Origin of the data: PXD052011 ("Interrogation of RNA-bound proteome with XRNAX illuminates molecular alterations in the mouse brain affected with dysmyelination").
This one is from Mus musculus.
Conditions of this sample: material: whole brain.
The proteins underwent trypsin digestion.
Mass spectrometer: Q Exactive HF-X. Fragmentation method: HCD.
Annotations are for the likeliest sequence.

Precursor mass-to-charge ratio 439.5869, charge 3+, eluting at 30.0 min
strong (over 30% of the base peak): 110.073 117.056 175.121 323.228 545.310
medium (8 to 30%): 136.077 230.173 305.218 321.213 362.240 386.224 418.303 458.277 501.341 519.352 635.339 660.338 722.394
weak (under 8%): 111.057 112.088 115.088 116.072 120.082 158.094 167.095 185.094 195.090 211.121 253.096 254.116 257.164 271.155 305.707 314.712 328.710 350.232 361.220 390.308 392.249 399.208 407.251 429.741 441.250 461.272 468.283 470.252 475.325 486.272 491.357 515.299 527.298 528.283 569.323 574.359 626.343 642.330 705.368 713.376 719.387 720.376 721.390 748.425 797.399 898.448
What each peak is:
  175.12 y1
  470.25 y4
  569.32 y5
  635.34 b4
  748.43 b5
  158.09 y1-NH3
  392.25 a1
  110.07 imm H
  112.09 imm R-NH3
  305.22 whole tag
Potential peptides:
1. [TMTpro]-DGTGLVASHR: probable, 90%
Molecular formula: C49[13C]7H94N16[15N]2O18
Calculated mass: 1315.7169 Da
Explained intensity: 29%
Bond coverage: 4 of 9
Protein's organism: Mus musculus
Neutral mass: 1315.739 Da
Residues whose order the peaks leave open: D1-G4, A7-H9